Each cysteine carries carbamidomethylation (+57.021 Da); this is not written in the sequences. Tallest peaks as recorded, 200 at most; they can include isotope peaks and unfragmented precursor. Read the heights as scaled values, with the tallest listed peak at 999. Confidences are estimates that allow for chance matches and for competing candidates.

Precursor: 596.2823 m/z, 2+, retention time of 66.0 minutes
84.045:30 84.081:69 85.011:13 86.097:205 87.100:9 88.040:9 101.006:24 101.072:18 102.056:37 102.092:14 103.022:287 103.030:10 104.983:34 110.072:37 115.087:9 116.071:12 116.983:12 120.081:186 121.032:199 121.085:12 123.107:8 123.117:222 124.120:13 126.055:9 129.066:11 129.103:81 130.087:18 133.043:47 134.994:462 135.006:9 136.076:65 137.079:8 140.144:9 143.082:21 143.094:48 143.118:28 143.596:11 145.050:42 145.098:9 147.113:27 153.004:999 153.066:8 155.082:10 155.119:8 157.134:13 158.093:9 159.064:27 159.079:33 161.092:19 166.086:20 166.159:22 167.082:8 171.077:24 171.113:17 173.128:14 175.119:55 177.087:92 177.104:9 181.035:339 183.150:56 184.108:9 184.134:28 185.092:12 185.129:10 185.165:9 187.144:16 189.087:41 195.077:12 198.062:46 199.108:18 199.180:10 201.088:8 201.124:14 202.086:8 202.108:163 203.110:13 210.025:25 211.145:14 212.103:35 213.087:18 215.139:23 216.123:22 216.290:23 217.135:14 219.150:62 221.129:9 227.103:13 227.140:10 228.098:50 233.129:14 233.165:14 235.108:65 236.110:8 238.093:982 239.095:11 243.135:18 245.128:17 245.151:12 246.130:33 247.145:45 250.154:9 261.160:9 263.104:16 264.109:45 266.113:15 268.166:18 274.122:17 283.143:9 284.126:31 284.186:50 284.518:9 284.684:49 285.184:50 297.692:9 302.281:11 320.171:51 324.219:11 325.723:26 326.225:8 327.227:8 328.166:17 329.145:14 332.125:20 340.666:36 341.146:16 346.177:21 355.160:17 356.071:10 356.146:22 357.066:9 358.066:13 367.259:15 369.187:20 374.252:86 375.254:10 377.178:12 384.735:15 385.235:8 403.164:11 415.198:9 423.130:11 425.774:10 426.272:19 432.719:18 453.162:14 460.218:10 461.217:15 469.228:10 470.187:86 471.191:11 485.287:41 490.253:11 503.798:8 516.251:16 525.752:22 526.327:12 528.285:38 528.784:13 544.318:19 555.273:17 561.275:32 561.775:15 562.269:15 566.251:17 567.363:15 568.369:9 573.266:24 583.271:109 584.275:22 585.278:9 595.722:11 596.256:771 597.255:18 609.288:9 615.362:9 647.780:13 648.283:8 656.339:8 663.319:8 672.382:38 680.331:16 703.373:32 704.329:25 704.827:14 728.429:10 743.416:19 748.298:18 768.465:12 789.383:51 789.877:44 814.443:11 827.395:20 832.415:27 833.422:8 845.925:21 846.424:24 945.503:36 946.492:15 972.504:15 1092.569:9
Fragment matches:
y2 +TG: 177.087
y6: 609.288
b2 +NP: 212.103
b3 +E: 341.146
b4 +E: 470.187
b5 +I: 583.271
b6 +P: 680.331
b7 +F: 827.395
y2-18: 159.079
b2-17: 195.077
b4-17: 453.162
b5-17: 566.251
a2: 184.108
imm. E-18: 84.045
imm. L/I: 86.097
imm. E: 102.056
imm. F: 120.081
imm. L/I isotope: 87.100
imm. F isotope: 121.085
b4 isotope: 471.191
b5 isotope: 584.275
b5 2nd isotope: 585.278
Proposed peptide: NPEEIPFTSTG
Chance of being right: 75%
Alternatives: nothing close
Precursor neutral mass: 1190.550 Da

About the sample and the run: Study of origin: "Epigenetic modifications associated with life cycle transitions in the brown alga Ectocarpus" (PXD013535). The sample was sourced from Ectocarpus siliculosus. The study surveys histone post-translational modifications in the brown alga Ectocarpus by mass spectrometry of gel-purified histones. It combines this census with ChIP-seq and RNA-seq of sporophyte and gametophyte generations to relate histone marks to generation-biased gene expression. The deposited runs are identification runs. Digestion was done with trypsin. Instrument used: Q Exactive HF-X. Fragmentation used: HCD.